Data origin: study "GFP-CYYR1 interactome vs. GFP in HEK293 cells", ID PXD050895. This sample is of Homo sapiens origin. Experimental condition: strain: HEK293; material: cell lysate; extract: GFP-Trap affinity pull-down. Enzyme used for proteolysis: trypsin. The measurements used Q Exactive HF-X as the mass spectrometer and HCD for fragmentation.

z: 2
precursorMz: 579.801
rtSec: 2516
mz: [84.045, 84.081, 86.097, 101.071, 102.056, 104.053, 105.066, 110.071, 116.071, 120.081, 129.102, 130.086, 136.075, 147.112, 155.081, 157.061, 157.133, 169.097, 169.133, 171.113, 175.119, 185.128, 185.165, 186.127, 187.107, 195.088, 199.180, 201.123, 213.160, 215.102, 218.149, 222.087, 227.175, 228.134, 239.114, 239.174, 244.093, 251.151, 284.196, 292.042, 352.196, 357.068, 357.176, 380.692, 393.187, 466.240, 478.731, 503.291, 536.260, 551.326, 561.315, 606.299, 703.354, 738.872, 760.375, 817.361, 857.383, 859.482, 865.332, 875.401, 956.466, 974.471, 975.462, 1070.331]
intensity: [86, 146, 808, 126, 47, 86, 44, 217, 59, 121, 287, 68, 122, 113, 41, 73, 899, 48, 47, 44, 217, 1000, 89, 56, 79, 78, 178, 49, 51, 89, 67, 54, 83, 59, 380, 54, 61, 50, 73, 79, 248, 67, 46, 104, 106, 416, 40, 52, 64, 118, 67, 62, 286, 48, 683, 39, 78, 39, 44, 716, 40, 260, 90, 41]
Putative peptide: ALVDGPCTQVR
Estimated probability: 99%
Modifications: none; Chemical formula: C48H83N15O16S; Calculated mass: 1157.5863 Da; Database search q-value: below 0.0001; Protein: Large ribosomal subunit protein eL14 (RPL14, P50914); Organism: Homo sapiens; Measured neutral mass: 1157.587 Da
Identified fragments: 175.119 y1 | 503.291 y4 | 606.299 y5 | 703.354 y6 | 760.375 y7 | 380.692 y7^2 | 875.401 y8 | 974.471 y9 | 185.128 b2 | 284.196 b3 | 956.466 y9-H2O | 478.731 y9-H2O^2 | 157.133 a2 | 155.081 GP internal | 185.165 LV-CO internal | 187.107 VD-CO internal | 213.160 LV internal | 215.102 VD internal | 228.134 QV internal | 84.045 immonium Q-NH3 | 86.097 immonium L/I | 101.071 immonium Q